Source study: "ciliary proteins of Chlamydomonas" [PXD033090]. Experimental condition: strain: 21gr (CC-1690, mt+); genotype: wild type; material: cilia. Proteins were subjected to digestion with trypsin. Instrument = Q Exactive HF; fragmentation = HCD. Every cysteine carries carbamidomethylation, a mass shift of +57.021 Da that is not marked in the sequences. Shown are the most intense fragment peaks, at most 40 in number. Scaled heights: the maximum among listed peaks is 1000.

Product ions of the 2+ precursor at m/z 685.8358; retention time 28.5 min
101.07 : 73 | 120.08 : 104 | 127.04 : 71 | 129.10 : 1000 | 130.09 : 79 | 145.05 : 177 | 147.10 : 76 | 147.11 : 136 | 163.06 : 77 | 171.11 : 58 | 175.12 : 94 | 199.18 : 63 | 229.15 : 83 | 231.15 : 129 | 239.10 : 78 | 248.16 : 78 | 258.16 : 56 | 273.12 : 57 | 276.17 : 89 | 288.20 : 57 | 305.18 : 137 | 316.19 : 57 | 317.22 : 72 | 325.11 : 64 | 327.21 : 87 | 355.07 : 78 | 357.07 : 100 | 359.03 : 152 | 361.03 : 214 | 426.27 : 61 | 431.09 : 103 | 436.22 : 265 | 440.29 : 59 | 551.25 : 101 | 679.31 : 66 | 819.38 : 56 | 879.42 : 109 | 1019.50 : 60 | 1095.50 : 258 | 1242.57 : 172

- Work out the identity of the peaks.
  147.11 (y1), 248.16 (y2), 305.18 (y3), 436.22 (y4), 551.25 (y5), 679.31 (y6), 879.42 (y8), 1095.50 (y10), 1242.57 (y11), 276.17 (b2), 129.10 (y1-H2O), 130.09 (y1-NH3), 258.16 (b2-H2O), 101.07 (immonium Q), 120.08 (immonium F)

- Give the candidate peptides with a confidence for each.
  KFSESIQDMGTK [very high, 99%]

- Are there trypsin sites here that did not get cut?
  Uncut after K1; total 1.

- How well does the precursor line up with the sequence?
  A theoretical m/z of 685.8347 puts the error at +1.7 ppm.

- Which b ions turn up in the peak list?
  b2.